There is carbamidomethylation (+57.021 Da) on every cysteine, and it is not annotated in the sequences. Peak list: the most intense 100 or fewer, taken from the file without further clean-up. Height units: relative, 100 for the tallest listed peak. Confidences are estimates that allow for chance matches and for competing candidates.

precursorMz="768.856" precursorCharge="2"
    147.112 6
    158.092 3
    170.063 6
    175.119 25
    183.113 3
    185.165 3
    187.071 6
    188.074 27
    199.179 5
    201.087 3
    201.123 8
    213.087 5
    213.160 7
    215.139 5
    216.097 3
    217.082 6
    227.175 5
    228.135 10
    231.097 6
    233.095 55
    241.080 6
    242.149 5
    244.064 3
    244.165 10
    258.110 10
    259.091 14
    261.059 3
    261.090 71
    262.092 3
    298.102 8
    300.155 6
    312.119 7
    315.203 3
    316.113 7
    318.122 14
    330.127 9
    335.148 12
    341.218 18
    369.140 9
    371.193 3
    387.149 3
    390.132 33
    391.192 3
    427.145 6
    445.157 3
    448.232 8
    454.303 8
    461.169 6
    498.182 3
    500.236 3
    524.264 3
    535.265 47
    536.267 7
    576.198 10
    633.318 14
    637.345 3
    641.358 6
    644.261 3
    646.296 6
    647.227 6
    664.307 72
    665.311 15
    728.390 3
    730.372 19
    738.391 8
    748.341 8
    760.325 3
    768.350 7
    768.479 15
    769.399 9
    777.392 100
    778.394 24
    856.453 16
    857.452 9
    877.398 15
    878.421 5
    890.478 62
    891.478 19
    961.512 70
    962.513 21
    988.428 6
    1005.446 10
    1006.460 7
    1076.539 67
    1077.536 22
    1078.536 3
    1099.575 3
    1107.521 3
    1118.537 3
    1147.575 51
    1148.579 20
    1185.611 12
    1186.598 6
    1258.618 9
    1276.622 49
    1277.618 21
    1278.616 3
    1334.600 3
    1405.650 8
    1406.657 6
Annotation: 158.092: y1-NH3, 175.119: y1, 183.113: int. SL-H2O, 187.071: int. AD, 199.179: int. LI-CO, 201.087: int. EA, 201.123: int. SL, 217.082: int. ES, 227.175: int. LI, 231.097: int. EE-CO, 233.095: a2, 241.080: int. EE-H2O, 258.110: int. ADA, 259.091: int. EE, 261.090: b2, 262.092: b2 iso1, 298.102: int. EAD-H2O, 300.155: int. DAL, 312.119: int. EEA-H2O, 316.113: int. EAD, 318.122: y2-NH3, 330.127: int. EEA, 335.148: y2, 371.193: int. ADAL, 387.149: int. EADA, 390.132: b3, 445.157: int. EEAD, 448.232: y3, 461.169: b4, 535.265: y4, 536.267: y4 iso1, 576.198: b5, 646.296: y5-H2O, 647.227: b6, 664.307: y5, 665.311: y5 iso1, 760.325: b7, 777.392: y6, 778.394: y6 iso1, 890.478: y7, 891.478: y7 iso1, 961.512: y8, 962.513: y8 iso1, 1076.539: y9, 1077.536: y9 iso1, 1078.536: y9 iso2, 1147.575: y10, 1148.579: y10 iso1, 1258.618: y11-H2O, 1276.622: y11, 1277.618: y11 iso1, 1278.616: y11 iso2, 1405.650: y12, 1406.657: y12 iso1
Best candidate: MEEADALIESLCR
Confidence: 0.99
PTMs: only the fixed ones
Chemical formula: C62H105N17O24S2
Calculated mass: 1535.6960 Da
Source protein: 26S proteasome non-ATPase regulatory subunit 1 (PSMD1, Q99460)
Taxon: Homo sapiens

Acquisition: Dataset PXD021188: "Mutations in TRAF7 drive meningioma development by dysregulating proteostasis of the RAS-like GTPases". Source organism: Homo sapiens. Sample conditions: material: primary meningeal cells; extract: tryptic digest, total proteome. The proteins were cleaved with trypsin. Instrument for these spectra: Q Exactive HF.